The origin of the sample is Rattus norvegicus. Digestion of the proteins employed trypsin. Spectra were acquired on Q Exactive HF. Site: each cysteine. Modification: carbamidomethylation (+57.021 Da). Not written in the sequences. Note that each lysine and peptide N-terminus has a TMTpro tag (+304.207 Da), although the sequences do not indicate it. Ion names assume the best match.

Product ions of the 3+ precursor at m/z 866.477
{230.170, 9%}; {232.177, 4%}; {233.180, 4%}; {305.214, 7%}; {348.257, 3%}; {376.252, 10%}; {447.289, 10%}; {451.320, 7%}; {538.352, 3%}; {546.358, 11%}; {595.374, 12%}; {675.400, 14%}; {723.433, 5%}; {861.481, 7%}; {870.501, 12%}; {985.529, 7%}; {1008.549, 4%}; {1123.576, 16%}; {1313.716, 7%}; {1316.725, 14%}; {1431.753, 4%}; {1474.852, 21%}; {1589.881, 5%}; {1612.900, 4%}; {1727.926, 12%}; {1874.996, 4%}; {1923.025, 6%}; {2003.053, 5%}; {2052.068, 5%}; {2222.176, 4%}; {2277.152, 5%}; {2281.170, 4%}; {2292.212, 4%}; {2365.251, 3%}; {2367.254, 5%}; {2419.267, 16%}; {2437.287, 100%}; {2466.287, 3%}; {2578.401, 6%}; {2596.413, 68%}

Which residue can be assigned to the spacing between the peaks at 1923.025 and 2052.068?
A gap of 129.043 fits glutamate (E), residue mass 129.043.

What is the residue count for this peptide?
Residue count: 15.

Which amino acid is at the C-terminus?
Residue: lysine (K).

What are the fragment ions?
451.320 -> y1, 538.352 -> y2, 595.374 -> y3, 723.433 -> y4, 870.501 -> y5, 985.529 -> y6, 1474.852 -> y8, 1589.881 -> y9, 1923.025 -> y11, 2052.068 -> y12, 2222.176 -> y14, 376.252 -> b1, 447.289 -> b2, 546.358 -> b3, 675.400 -> b4, 861.481 -> b5, 1008.549 -> b6, 1123.576 -> b7, 1612.900 -> b9, 1727.926 -> b10, 1874.996 -> b11, 2003.053 -> b12, 348.257 -> a1, 305.214 -> whole tag

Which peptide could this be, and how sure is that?
AAVEWFDGKDFQGSK 99%

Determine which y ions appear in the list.
y1, y2, y3, y4, y5, y6, y8, y9, y11, y12 and y14.

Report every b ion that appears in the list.
b1, b2, b3, b4, b5, b6, b7, b9, b10, b11 and b12.

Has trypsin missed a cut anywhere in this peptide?
The peptide has 1, after K9.

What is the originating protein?
EWS RNA-binding protein 1 (Ewsr1, A0A140UHY3), residues 431 to 445.